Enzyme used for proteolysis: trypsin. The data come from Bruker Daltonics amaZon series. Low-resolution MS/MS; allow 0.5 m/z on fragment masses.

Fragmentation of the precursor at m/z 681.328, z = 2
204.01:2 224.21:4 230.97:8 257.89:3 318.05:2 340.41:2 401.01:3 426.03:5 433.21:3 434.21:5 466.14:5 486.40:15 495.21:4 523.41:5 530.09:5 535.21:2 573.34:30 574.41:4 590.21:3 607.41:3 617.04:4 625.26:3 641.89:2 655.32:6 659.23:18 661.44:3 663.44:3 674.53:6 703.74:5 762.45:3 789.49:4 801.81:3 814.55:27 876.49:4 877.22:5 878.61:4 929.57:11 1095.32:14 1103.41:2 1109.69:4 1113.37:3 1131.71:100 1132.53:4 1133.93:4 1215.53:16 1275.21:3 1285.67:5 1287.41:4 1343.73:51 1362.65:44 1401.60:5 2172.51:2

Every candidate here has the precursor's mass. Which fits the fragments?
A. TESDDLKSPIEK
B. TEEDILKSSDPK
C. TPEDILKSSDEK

(A)

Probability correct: 0.99
Marked peaks:
ion	m/z
y4	486.40
y5	573.34
y7	814.55
y8	929.57
y10	1131.71
b2	230.97
b3	318.05
b4	433.21
b6	661.44
b7	789.49
b8	876.49
b11	1215.53
b5-H2O	530.09
y5 iso1	574.41
y10 iso1	1132.53